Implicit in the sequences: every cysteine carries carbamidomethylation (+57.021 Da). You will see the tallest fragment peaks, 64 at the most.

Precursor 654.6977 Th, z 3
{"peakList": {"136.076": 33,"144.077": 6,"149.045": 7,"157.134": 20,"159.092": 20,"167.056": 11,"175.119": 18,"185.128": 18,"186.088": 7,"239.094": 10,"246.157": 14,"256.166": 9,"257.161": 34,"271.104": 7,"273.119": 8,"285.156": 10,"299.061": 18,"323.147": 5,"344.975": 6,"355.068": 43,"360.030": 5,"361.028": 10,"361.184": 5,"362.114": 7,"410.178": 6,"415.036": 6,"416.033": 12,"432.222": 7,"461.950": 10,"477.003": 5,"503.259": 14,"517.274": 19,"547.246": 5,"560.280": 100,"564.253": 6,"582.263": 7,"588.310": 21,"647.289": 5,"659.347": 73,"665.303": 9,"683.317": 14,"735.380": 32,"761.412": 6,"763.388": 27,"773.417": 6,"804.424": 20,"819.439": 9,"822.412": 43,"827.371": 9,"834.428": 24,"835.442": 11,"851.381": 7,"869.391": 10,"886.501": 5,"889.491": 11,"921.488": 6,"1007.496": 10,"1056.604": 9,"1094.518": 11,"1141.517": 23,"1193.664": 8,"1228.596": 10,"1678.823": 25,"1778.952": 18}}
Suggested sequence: ALAVSAQQHGLLLLDAEGR
Match confidence: good
Could also be: none in contention
Chemical formula: C85H144N26O27 | Precursor error: +0.9 ppm | Intensity explained: 14% | Precursor neutral mass: 1961.071 Da
Peak labels: {"a2+": 157.13, "y1+": 175.12, "b2+": 185.13, "b3+": 256.17, "y3+": 361.18, "y4+": 432.22, "y5+": 547.25, "y7+": 773.42, "y15++": 804.42, "y8+": 886.50, "y17++": 889.49, "y10+": 1056.60, "y11+": 1193.66}

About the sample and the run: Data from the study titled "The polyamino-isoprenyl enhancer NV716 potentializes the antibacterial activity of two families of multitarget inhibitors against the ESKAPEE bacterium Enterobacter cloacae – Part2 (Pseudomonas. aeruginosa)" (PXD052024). The biological source of the sample is Pseudomonas aeruginosa BWHPSA046. Proteolysis was carried out with trypsin. Recorded on Q Exactive Plus. Where isotope peaks gave a fragment's charge, it was converted to its singly charged m/z.